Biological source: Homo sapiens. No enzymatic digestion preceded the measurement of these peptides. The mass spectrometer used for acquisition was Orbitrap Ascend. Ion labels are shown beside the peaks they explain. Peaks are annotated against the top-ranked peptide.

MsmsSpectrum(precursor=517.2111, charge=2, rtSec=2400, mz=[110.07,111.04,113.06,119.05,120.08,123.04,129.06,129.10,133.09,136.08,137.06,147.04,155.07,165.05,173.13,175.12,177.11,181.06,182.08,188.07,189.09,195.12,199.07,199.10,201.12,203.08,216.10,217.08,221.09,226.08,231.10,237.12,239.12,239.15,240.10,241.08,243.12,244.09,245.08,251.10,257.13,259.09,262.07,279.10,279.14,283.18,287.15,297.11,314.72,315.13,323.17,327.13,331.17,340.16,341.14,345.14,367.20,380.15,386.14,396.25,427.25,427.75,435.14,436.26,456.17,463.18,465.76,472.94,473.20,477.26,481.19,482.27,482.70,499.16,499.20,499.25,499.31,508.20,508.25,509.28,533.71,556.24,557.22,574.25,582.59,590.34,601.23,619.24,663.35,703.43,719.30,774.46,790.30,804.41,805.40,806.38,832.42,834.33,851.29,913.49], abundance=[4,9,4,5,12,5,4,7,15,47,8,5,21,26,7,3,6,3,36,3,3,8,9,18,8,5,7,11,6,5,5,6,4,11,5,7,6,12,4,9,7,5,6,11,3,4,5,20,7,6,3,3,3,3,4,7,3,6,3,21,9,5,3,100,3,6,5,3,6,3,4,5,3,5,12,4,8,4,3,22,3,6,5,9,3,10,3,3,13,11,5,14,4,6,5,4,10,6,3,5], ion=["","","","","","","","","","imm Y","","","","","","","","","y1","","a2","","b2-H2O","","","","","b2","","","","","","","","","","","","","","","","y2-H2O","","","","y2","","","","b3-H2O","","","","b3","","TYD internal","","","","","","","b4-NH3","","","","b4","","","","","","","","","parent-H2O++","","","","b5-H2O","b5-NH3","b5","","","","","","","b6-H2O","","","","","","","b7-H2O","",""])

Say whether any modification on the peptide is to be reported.
No modification to report.

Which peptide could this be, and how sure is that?
SEQQTYDY, probability 0.99